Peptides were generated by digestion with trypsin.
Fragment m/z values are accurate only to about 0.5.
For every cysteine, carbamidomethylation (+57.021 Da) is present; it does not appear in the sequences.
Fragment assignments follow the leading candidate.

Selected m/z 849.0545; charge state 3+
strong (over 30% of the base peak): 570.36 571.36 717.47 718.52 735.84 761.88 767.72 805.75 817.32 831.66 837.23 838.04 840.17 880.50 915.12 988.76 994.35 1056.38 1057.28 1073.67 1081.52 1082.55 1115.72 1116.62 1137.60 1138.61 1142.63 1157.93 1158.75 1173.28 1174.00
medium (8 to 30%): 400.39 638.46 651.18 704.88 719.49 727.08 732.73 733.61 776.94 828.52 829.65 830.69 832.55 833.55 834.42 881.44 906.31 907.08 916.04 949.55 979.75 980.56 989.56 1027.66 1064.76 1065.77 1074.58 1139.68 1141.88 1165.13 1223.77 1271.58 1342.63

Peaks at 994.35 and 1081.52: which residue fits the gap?
The observed gap, 87.17, agrees with the residue mass of serine (S), 87.03.

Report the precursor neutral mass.
2544.142 Da, found by subtracting 1.00728 from the m/z and multiplying the difference by 3.

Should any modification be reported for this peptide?
Nope.

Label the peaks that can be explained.
b(15)²⁺: 915.12
y(19)²⁺: 1173.28
y(6): 717.47
y(18)²⁺: 1115.72
y(9): 1081.52
b(16)²⁺: 988.76
y(5): 570.36
y(6) 13C: 718.52
b(18)²⁺: 1073.67
b(20)³⁺: 805.75
y(9) 13C: 1082.55
y(8): 994.35
y(7): 880.50
b(19)³⁺: 761.88
y(13)²⁺: 817.32
b(14)²⁺: 833.55
b(12)²⁺: 732.73
b(11)²⁺: 651.18
b(9): 1027.66
y(7) 13C: 881.44
y(3): 400.39
y(20)²⁺: 1223.77

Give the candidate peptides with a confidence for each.
  VTDPERLTDNCYSNYFGLHMI | 0.99

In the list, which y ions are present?
y3, y5, y6, y7, y8, y9, y13, y18, y19 and y20.

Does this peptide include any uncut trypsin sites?
No cut occurred after R6, so the count is 1.